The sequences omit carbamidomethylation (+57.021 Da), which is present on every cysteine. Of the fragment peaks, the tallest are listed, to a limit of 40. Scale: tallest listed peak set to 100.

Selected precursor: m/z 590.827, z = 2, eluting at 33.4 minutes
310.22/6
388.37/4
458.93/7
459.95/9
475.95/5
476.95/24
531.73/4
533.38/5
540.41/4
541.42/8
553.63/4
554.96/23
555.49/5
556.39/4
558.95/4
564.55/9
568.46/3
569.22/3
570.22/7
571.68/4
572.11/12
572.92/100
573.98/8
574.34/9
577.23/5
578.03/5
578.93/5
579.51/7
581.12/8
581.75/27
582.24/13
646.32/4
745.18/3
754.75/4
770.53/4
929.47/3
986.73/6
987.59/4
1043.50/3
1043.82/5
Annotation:
mz,ion
388.37,y4
770.53,y8
986.73,y10 +DT
1043.82,y11 +G
310.22,b3 +HGD
581.12,b6 +TGL
581.75,p-H2O^2
987.59,y10 isotope
Matches:
#1 HGDTGLVIVGGR (prob. 0.90)
Bonds covered: 6 of 11 | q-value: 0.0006 | Precursor neutral mass: 1179.639 Da | Order not fixed by the main ion series: G5-L6, V7-I8, V9-R12

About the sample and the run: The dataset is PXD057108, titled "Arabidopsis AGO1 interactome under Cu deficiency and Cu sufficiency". Sample origin: Arabidopsis thaliana. Recorded for this sample: strain: Col-0; material: seedlings; time: 12 days growth; extract: Strep-Tactin affinity purification of TST-AGO1 complexes. Protease: trypsin. The peptide ions were fragmented by CID; the mass spectrometer was Orbitrap Fusion. Fragment tolerance: 0.5 m/z.